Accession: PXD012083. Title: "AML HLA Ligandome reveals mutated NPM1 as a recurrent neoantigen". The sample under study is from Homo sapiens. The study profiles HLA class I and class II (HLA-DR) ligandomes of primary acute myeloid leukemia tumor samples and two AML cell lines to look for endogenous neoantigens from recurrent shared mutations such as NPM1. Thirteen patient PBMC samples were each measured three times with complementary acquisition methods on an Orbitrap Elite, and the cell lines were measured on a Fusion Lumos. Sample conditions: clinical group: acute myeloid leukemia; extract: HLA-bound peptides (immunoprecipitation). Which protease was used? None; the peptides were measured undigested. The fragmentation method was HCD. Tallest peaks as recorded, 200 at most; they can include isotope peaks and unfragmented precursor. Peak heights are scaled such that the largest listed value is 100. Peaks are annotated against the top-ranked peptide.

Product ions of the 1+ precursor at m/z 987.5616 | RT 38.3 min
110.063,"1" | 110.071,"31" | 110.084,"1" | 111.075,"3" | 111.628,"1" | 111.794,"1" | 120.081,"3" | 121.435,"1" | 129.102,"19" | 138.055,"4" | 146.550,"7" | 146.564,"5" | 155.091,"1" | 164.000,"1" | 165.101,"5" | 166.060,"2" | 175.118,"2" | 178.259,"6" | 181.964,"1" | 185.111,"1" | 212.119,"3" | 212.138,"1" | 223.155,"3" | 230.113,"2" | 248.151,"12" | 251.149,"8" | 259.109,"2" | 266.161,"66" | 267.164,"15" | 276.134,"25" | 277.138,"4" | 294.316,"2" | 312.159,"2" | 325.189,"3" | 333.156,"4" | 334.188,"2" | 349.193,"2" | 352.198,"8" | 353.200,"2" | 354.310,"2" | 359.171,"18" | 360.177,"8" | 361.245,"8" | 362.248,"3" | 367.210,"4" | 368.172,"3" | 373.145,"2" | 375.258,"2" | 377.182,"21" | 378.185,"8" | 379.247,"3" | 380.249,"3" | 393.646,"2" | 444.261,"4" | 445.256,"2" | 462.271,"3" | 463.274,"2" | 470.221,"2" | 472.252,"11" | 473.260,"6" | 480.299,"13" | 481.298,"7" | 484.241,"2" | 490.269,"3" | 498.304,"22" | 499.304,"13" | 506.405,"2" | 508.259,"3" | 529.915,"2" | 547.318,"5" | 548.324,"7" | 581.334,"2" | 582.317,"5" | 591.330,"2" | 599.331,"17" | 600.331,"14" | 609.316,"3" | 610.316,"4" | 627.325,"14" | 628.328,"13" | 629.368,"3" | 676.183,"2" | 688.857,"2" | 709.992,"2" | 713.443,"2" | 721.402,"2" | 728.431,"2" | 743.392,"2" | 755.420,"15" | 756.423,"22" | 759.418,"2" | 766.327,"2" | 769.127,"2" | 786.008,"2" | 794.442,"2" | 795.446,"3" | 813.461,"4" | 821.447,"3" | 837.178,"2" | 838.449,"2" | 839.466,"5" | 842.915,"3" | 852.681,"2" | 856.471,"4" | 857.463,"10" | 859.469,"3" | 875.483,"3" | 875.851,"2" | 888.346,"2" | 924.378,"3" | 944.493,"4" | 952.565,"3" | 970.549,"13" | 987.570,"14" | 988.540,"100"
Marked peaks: [(110.071, "imm H"), (111.075, "imm H isotope"), (120.081, "imm F"), (276.134, "b2"), (277.138, "b2 isotope"), (334.188, "TIH-H2O internal"), (352.198, "TIH internal"), (353.200, "TIH internal isotope"), (361.245, "y3"), (362.248, "y3 isotope"), (367.210, "HKT internal"), (377.182, "b3"), (378.185, "b3 isotope"), (379.247, "IHK internal"), (462.271, "a4"), (472.252, "b4-H2O"), (490.269, "b4"), (498.304, "y4"), (499.304, "y4 isotope"), (599.331, "a5"), (609.316, "b5-H2O"), (627.325, "b5"), (755.420, "b6"), (856.471, "b7")]
ID: FQTIHKTI
Probability correct: 0.98
Calculated monoisotopic mass: 986.5549 Da; Error: -0.6 ppm; Explained intensity: 30%; Protein's organism: Homo sapiens; Precursor neutral mass: 986.554 Da; Order taken from the database: F1-Q2